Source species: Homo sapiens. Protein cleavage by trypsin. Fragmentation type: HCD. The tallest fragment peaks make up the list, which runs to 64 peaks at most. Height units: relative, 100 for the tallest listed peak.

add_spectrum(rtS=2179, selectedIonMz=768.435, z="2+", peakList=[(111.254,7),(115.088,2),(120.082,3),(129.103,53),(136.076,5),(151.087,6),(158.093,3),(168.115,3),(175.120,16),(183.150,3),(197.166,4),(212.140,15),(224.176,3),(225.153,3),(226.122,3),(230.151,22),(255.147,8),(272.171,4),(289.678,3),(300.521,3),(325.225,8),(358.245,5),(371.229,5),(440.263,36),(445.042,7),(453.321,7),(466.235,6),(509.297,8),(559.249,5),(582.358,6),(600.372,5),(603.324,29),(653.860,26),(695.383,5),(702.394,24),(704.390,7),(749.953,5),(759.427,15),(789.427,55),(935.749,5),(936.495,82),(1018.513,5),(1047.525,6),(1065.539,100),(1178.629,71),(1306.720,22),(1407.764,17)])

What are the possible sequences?
KTKLEFSVYPAPR (prob. 0.99)

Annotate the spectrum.
mz,ion
175.120,y1
272.171,y2
440.263,y4
603.324,y5
702.394,y6
789.427,y7
936.495,y8
1065.539,y9
1178.629,y10
1306.720,y11
653.860,y11^2+
1407.764,y12
704.390,y12^2+
230.151,b2
358.245,b3
600.372,b5
158.093,y1-17
255.147,y2-17
1047.525,y9-18
695.383,y12-18^2+
212.140,b2-18
453.321,b4-18
582.358,b5-18
759.427,precursor-18^2+
371.229,internal KLE
120.082,immonium F
136.076,immonium Y

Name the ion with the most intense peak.
That's y9 at m/z 1065.539, in other words the last 9 residues (EFSVYPAPR), charge 1+.

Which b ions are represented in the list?
b2, b3 and b5.

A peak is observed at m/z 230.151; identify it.
m/z 230.151, ion b2, the first 2 residues (KT), charge 1+.